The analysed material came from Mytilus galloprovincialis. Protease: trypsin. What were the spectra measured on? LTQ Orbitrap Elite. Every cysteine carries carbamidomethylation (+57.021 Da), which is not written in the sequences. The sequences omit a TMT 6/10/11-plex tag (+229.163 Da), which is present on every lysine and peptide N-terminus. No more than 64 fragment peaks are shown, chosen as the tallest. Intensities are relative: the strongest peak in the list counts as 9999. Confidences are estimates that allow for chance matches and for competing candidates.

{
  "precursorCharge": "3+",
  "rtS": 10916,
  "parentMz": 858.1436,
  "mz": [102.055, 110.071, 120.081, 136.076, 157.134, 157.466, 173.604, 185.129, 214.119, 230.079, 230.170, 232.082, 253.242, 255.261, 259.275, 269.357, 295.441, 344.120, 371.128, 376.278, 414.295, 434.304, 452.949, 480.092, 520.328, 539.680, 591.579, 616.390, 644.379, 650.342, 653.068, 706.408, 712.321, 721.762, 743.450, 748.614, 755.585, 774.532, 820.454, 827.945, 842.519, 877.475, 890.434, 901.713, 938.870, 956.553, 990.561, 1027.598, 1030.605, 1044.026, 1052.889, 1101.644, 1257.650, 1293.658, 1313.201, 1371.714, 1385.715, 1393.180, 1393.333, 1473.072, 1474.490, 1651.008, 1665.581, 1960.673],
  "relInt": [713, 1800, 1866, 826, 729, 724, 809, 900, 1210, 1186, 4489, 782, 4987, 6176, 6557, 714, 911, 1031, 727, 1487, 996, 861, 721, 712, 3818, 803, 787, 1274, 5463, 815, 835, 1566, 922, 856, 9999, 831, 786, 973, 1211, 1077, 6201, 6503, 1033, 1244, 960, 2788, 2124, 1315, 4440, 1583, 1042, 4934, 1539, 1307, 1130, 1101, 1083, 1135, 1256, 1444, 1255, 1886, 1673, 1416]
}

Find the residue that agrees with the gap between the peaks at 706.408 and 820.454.
The distance between the peaks is 114.046, which fits the residue mass of asparagine (N), 114.043.

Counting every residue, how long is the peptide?
Peptide length = 21 residues.

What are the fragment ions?
376.278 is y1 +K; 520.328 is y3 +SG; 706.408 is y4 +W; 820.454 is y5 +N; 877.475 is y6 +G; 990.561 is y7 +I; 414.295 is b2 +AI; 644.379 is b4 +TE; 743.450 is b5 +V; 842.519 is b6 +V; 956.553 is b7 +N; 1027.598 is b8 +A; 616.390 is a4; 214.119 is int. GGV; 230.079 is int. DGG; 344.120 is int. NDGG; 102.055 is imm(E); 230.170 is cleaved tag

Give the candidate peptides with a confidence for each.
- AITEVVNANDGGVLIGNWSGK, 0.99

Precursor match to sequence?
+1.1 ppm, based on a calculated m/z of 858.1427.

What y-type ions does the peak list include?
y1, y3, y4, y5, y6 and y7.